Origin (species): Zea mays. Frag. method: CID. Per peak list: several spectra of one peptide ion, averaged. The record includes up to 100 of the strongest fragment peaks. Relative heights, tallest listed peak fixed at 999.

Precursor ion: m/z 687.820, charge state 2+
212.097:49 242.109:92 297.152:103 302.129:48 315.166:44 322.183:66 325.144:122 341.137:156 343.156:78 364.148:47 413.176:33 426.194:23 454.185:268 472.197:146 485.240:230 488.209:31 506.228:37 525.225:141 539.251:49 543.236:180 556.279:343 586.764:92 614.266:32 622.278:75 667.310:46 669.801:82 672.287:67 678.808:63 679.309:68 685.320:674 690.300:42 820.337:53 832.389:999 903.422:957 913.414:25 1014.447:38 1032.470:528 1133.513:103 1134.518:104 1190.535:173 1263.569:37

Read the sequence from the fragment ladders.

At charge 2+, a precursor m/z of 687.820 gives a neutral mass of 1373.625 Da.

Series: y; read from: C-terminus; start: water plus a proton (19.018):
y2 322.183: +303.165 = possibly F + R
y3 485.240: +163.057 = Y
y4 556.279: +71.039 = A
y5 685.320: +129.041 = E
y6 832.389: +147.069 = F
y7 903.422: +71.033 = A
y8 1032.470: +129.048 = E
y9 1133.513: +101.043 = T
y10 1190.535: +57.022 = G
From the end of the y ladder to the whole peptide (MH+): 184.10 = possibly P + S

In the b series, reading runs from the N-terminus and begins at a proton (1.007):
b ion 242.109: +241.102 = a stretch of undetermined residues
b ion 343.156: +101.047 = T
b ion 472.197: +129.041 = E
b ion 543.236: +71.039 = A
b ion 690.300: +147.064 = F

These singly charged ions give only part of the sequence: {184.10}GTEAFEAY{303.165}.

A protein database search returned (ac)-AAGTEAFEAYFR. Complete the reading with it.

Gap 184.10 -> (ac)-AA (184.085)
Gap 303.165 -> FR (303.170)
Whole peptide: calculated 1373.625 Da, measured 1373.625.

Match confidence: 0.99
Fragment annotation: y2 (322.183), y3 (485.240), y4 (556.279), y5 (685.320), y6 (832.389), y7 (903.422), y8 (1032.470), y9 (1133.513), y10 (1190.535), b3 (242.109), b4 (343.156), b5 (472.197), b6 (543.236), b7 (690.300), y4-NH3 (539.251), y5-H2O (667.310), y8-H2O (1014.447), y10-H2O 2+ (586.764), y11-H2O 2+ (622.278), b4-H2O (325.144), b5-H2O (454.185), b6-H2O (525.225), b7-H2O (672.287), a4 (315.166), precursor-H2O 2+ (678.808), int TEA (302.129), int EAY (364.148), precursor-H2O 2+ 13C (679.309), y9 13C (1134.518)